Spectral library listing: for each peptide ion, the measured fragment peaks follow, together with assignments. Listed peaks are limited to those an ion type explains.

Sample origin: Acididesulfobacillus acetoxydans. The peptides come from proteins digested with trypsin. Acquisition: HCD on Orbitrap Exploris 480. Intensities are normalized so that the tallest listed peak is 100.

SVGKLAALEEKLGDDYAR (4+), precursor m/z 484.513
1) 102.056 [16] <imm E>
2) 136.077 [15] <imm Y>
3) 159.114 [100] <a2>
4) 175.120 [13] <y1>
5) 187.109 [17] <b2>
6) 469.247 [13] <y8²⁺>
7) 524.755 [9] <y9-H2O²⁺>
8) 533.772 [9] <y9²⁺>
9) 583.648 [11] <y16³⁺>
10) 583.979 [17] <y16³⁺ M+1>
11) 589.286 [38] <y10-H2O²⁺>
12) 589.779 [18] <y10-NH3²⁺>
13) 598.295 [14] <y10²⁺>
14) 627.387 [20] <b7>
15) 639.278 [11] <y5>
16) 690.347 [22] <y12²⁺>
17) 696.299 [52] <y6>
18) 725.862 [9] <y13²⁺>
19) 782.412 [30] <y14²⁺>
20) 809.380 [41] <y7>
21) 937.479 [9] <y8>
Probability correct: 0.99

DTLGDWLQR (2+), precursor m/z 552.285
1) 101.072 [8] <imm Q>
2) 159.093 [6] <imm W>
3) 175.120 [23] <y1>
4) 189.088 [23] <a2>
5) 199.073 [11] <b2-H2O>
6) 217.083 [26] <b2>
7) 303.180 [8] <y2>
8) 312.159 [12] <b3-H2O>
9) 416.267 [9] <y3>
10) 602.335 [56] <y4>
11) 717.374 [20] <y5>
12) 774.393 [100] <y6>
13) 887.482 [38] <y7>
Probability correct: 0.90

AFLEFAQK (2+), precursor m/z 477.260
1) 102.056 [9] <imm E>
2) 120.081 [100] <imm F>
3) 129.103 [33] <y1-H2O>
4) 130.087 [21] <y1-NH3>
5) 147.114 [34] <y1>
6) 191.119 [96] <a2>
7) 200.104 [6] <internal AQ>
8) 215.140 [14] <internal LE-CO>
9) 219.114 [38] <b2>
10) 243.135 [14] <internal LE>
11) 257.161 [6] <y2-H2O>
12) 258.147 [14] <y2-NH3>
13) 275.173 [8] <y2>
14) 328.199 [5] <y3-H2O>
15) 346.211 [11] <y3>
16) 347.173 [6] <internal FAQ>
17) 390.204 [10] <internal FLE>
18) 461.244 [6] <b4>
19) 493.280 [32] <y4>
20) 622.323 [48] <y5>
21) 735.407 [81] <y6>
22) 882.473 [6] <y7>
Probability correct: 0.99

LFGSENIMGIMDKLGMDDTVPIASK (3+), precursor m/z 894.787
1) 104.054 [6] <imm M>
2) 120.081 [49] <imm F>
3) 129.103 [20] <y1-H2O>
4) 183.150 [8] <internal PI-CO>
5) 211.146 [9] <internal PI>
6) 233.166 [71] <a2>
7) 234.146 [14] <y2>
8) 261.161 [26] <b2>
9) 282.183 [6] <internal PIA>
10) 302.157 [6] <internal IMG>
11) 305.183 [18] <y3>
12) 318.185 [10] <b3>
13) 515.322 [100] <y5>
14) 614.387 [5] <y6>
15) 631.282 [10] <b6-NH3>
16) 648.310 [8] <b6>
17) 687.872 [7] <y13²⁺>
18) 715.441 [6] <y7>
19) 744.375 [7] <b7-NH3>
20) 761.390 [13] <b7>
21) 810.913 [12] <y15²⁺>
22) 830.469 [8] <y8>
23) 857.093 [6] <y24³⁺>
24) 945.490 [15] <y9>
25) 949.465 [5] <b9>
26) 952.973 [6] <y18-NH3²⁺>
27) 961.480 [32] <y18²⁺>
28) 1018.016 [5] <y19²⁺>
29) 1075.040 [12] <y20²⁺>
30) 1075.536 [19] <y20²⁺ M+1>
31) 1133.564 [34] <y11>
32) 1202.581 [7] <y23-H2O²⁺>
33) 1211.600 [34] <y23²⁺>
34) 1212.093 [56] <y23²⁺ M+1>
35) 1246.644 [18] <y12>
36) 1276.597 [6] <y24-NH3²⁺>
37) 1285.132 [7] <y24²⁺>
38) 1374.715 [5] <y13>
39) 1620.816 [6] <y15>
Probability correct: 0.99